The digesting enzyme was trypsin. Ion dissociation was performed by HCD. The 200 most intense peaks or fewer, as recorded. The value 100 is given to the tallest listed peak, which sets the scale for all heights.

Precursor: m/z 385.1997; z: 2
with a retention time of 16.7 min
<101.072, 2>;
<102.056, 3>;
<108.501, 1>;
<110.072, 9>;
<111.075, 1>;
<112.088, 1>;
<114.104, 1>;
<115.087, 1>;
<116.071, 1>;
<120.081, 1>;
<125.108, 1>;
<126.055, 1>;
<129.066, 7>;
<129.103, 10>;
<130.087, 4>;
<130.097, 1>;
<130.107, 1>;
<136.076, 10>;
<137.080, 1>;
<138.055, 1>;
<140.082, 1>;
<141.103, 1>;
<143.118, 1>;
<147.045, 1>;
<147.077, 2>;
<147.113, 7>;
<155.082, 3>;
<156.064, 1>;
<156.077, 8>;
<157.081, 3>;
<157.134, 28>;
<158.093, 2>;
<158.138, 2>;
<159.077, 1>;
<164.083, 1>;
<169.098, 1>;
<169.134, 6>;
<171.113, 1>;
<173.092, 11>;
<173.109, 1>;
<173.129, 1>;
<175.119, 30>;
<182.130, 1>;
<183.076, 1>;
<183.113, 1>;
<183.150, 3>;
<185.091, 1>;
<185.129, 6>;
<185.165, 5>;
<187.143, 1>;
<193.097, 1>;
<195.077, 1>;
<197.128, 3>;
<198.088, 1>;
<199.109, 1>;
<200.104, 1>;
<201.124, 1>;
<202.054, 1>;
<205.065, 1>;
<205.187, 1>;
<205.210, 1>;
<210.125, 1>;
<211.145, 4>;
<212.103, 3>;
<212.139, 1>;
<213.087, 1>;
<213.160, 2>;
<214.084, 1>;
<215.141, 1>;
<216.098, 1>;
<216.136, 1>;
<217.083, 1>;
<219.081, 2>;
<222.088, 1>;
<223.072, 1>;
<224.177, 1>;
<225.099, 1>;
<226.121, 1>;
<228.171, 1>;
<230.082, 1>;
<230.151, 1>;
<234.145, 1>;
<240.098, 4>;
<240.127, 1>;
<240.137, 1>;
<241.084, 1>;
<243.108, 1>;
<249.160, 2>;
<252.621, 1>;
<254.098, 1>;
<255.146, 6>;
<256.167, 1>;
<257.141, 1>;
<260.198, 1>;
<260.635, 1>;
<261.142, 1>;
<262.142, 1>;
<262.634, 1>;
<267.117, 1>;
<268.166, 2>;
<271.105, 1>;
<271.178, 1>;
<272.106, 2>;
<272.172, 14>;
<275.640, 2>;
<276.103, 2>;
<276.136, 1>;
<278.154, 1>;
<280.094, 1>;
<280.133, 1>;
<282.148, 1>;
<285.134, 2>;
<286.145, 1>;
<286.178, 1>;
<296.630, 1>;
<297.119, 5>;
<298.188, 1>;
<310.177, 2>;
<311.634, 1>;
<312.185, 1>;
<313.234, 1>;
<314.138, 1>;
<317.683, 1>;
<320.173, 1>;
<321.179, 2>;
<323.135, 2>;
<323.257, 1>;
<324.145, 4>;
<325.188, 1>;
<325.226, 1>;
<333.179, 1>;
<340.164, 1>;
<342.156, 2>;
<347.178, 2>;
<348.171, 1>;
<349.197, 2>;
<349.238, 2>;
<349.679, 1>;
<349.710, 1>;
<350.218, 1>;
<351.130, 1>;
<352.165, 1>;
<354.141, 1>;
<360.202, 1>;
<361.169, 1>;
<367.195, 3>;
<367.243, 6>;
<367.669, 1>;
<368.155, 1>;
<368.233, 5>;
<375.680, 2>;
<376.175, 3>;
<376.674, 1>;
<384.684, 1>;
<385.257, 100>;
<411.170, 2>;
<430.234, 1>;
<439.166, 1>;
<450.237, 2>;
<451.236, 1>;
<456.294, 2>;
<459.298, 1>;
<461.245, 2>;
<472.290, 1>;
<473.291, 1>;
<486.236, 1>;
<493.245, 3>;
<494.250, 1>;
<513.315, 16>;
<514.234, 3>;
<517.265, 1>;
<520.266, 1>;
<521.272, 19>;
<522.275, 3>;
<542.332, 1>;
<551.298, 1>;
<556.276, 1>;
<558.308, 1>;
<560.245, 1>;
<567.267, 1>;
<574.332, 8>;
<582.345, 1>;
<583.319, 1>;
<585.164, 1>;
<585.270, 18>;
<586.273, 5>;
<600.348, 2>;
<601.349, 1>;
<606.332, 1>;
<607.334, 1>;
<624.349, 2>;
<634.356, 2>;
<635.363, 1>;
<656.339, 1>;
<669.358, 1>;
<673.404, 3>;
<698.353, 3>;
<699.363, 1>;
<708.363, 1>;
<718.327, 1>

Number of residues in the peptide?
Residues: 7.

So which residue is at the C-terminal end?
Lysine [K].

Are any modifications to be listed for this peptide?
Yes. Present: oxidation on M4.

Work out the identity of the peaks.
[(147.113, "y_1 +K"), (310.177, "y_2 +Y"), (367.195, "y_3 +G"), (514.234, "y_4 +M[+15.9949]"), (585.270, "y_5 +A"), (698.353, "y_6 +L"), (349.679, "y_6 2+"), (185.129, "b_2 +AL"), (256.167, "b_3 +A"), (129.103, "y_1-H2O"), (130.087, "y_1-NH3"), (450.237, "y_4-CH4SO"), (521.272, "y_5-CH4SO"), (634.356, "y_6-CH4SO"), (317.683, "y_6-CH4SO 2+"), (157.134, "a_2"), (228.171, "a_3"), (276.103, "internal AM[+15.9949]G"), (439.166, "internal AM[+15.9949]GY"), (136.076, "imm Y"), (130.107, "y_1-H2O isotope"), (137.080, "imm Y isotope"), (158.138, "a_2 isotope"), (522.275, "y_5-CH4SO isotope"), (586.273, "y_5 isotope"), (635.363, "y_6-CH4SO isotope")]

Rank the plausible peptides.
ALAM[+15.9949]GYK (confidence 0.90)

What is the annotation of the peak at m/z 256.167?
The signal at m/z 256.167 is annotated b_3: the first 3 residues (ALA), charge 1+.

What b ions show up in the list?
b2 and b3.

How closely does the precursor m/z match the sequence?
Using the theoretical m/z of 385.1993, one obtains an error of +1.1 ppm.